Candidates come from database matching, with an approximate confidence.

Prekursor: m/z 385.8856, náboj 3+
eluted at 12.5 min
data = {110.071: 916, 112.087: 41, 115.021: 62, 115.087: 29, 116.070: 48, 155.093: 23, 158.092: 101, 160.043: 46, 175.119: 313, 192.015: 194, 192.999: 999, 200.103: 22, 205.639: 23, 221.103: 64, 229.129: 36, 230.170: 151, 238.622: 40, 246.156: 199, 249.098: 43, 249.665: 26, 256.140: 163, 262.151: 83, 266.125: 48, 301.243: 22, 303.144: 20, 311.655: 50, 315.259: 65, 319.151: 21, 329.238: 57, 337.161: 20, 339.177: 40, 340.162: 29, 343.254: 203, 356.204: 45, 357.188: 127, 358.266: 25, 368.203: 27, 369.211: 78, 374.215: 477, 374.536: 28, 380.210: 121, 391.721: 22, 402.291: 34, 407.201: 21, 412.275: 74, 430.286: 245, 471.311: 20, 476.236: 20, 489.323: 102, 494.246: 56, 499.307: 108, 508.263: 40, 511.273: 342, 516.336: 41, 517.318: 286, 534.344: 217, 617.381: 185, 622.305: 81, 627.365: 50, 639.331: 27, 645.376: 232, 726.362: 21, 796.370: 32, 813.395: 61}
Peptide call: (tmt)-LSSQHQAR (very strong)
Mods: a TMT 6/10/11-plex tag on the N-terminus; Monoisotopic mass: 1154.6359 Da; Error: -0.8 ppm; Intensity explained: 68%; Backbone bonds with an ion: 7 of 7; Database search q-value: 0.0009; From protein: Endoplasmic reticulum chaperone BiP (Hspa5, P20029); Residues: 300-307; Species: Mus musculus; Specificity: one end was not made by the enzyme
Annotation:
y1 175.119
y2 246.156
y3 374.215
y4 511.273
y4^2+ 256.140
y5 639.331
y6 726.362
y7 813.395
y7^2+ 407.201
b1 343.254
b2 430.286
b3 517.318
b4 645.376
b5^2+ 391.721
y1-NH3 158.092
y2-NH3 229.129
y3-H2O 356.204
y3-NH3 357.188
y4-NH3 494.246
y5-NH3 622.305
y5-NH3^2+ 311.655
y7-NH3 796.370
b2-H2O 412.275
b3-H2O 499.307
b4-H2O 627.365
a1 315.259
a2 402.291
a3 489.323
a4 617.381
prec-NH3^3+ 380.210
QA internal 200.103
QH internal 266.125
HQA internal 337.161
immonium H 110.071
immonium R-NH3 112.087
whole tag 230.170

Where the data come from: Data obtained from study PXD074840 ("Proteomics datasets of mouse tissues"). Organism of origin: Mus musculus. Conditions of this sample: strain: C57BL/6N; sex: male and female mixed in TMT set. Enzymatic digestion was performed using trypsin. Data were collected with HCD fragmentation on Orbitrap Exploris 240.